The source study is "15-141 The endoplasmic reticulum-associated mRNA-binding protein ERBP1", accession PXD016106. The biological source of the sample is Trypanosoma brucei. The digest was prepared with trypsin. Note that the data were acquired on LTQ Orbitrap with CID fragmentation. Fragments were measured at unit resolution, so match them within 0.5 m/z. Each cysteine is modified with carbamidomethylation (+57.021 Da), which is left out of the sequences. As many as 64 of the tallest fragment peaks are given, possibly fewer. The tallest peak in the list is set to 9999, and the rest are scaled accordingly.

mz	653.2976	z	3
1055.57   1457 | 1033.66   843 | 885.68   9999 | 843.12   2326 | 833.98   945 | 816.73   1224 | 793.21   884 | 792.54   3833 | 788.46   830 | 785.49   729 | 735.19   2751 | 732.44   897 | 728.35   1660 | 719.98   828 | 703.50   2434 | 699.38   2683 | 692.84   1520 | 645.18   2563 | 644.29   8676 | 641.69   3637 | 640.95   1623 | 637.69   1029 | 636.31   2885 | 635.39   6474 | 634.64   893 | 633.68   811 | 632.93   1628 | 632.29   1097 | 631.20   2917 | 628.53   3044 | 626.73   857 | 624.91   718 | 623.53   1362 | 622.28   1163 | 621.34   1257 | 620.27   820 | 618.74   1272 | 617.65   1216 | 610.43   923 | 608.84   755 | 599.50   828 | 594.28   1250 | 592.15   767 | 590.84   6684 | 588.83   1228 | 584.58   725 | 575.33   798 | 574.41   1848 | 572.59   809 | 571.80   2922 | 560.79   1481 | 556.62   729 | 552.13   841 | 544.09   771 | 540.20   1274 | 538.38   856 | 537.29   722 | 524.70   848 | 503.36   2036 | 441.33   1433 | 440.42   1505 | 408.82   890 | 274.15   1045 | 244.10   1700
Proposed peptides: {"STWDAVNHACIEANDVR": "near certain"}
Intensity explained: 41% | Protein match: Clathrin heavy chain (Tb10.70.0830, Q38B01) | Organism: Trypanosoma brucei
Assigned peaks: 885.68 y15^2 | 590.84 y15^3 | 792.54 y14^2 | 628.53 b11^2 | 571.80 b10^2 | 735.19 y13^2 | 699.38 y12^2 | 703.50 y6 | 843.12 b15^2 | 503.36 y4 | 574.41 y5 | 728.35 b13^2 | 692.84 b12^2 | 274.15 y2 | 408.82 y7^2 | 524.70 y9^2 | 575.33 y5 M+1 | 785.49 b14^2